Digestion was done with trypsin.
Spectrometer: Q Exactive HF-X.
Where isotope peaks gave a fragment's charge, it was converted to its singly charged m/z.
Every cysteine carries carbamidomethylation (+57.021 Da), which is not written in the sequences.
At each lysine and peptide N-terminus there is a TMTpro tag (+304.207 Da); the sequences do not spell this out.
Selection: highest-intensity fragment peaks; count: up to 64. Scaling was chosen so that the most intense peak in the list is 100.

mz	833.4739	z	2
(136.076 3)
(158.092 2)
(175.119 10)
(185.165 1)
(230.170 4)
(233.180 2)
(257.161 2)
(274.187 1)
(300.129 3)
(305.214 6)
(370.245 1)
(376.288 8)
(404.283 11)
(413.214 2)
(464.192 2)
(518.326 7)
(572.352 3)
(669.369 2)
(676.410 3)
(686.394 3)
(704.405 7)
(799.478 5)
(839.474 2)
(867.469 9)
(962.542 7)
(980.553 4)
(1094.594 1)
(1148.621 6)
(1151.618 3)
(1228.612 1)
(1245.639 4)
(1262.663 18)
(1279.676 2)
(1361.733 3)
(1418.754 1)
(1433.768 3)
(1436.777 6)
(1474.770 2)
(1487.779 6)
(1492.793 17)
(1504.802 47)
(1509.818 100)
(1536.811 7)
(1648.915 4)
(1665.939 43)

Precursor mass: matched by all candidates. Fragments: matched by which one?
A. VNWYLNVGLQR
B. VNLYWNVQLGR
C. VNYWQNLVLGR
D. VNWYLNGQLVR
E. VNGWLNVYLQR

Best fit: D
Ion matches (b and y): 13 for A, 9 for B, 7 for C, 16 for D and 5 for E.

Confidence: near certain
Peak identities: 136.076: Imm-Y, 158.092: y1-NH3, 175.119: y1, 257.161: y2-NH3, 274.187: y2, 300.129: int NGQ, 305.214: intact tag, 370.245: y3-NH3, 376.288: a1, 404.283: b1, 413.214: int LNGQ, 464.192: int NWY, 518.326: b2, 572.352: y5, 669.369: y6-NH3, 676.410: a3, 686.394: y6, 704.405: b3, 799.478: y7, 839.474: a4, 867.469: b4, 962.542: y8, 980.553: b5, 1094.594: b6, 1148.621: y9, 1151.618: b7, 1245.639: y10-NH3, 1262.663: y10, 1279.676: b8, 1665.939: prec